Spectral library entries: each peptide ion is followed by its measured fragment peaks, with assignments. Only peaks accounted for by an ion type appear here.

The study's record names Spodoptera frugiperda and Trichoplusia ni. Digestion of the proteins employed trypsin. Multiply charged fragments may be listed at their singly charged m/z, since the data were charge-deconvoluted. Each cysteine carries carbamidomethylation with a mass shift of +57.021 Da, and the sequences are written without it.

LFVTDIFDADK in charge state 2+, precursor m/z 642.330
mz 120.081 intensity 33.7 <imm(F)>
mz 129.103 intensity 1.5 <y(1)-H2O>
mz 130.086 intensity 1.7 <y(1)-NH3>
mz 147.113 intensity 3.7 <y(1)>
mz 201.123 intensity 10.0 <VT internal>
mz 233.165 intensity 80.2 <a(2)>
mz 261.160 intensity 71.8 <b(2)>
mz 262.136 intensity 2.7 <y(2)>
mz 263.105 intensity 2.6 <FD internal>
mz 298.142 intensity 2.3 <y(5)++>
mz 316.151 intensity 8.0 <y(3)-NH3>
mz 330.165 intensity 2.9 <TDI internal>
mz 333.176 intensity 17.0 <y(3)>
mz 448.203 intensity 13.1 <y(4)>
mz 595.276 intensity 24.7 <y(5)>
mz 708.354 intensity 15.3 <y(6)>
mz 823.386 intensity 33.3 <y(7)>
mz 924.433 intensity 85.7 <y(8)>
mz 1023.500 intensity 100.0 <y(9)>
mz 1170.568 intensity 19.7 <y(10)>
Estimated confidence: almost certain

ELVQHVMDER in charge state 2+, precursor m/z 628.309
mz 175.118 intensity 21.7 <y(1)>
mz 215.139 intensity 39.8 <a(2)>
mz 225.124 intensity 6.6 <b(2)-H2O>
mz 243.133 intensity 29.6 <b(2)>
mz 304.162 intensity 100.0 <y(2)>
mz 324.191 intensity 6.0 <b(3)-H2O>
mz 342.208 intensity 6.4 <b(3)>
mz 393.682 intensity 13.2 <y(6)++>
mz 449.205 intensity 8.3 <y(7)-NH3++>
mz 483.200 intensity 7.5 <HVMD internal>
mz 532.248 intensity 12.7 <b(9)-H2O++>
mz 550.231 intensity 33.0 <y(4)>
mz 649.297 intensity 54.7 <y(5)>
mz 786.359 intensity 96.6 <y(6)>
mz 897.396 intensity 7.8 <y(7)-NH3>
mz 914.410 intensity 52.5 <y(7)>
mz 1013.487 intensity 10.6 <y(8)>
mz 1255.610 intensity 75.6 <prec>
Estimated confidence: almost certain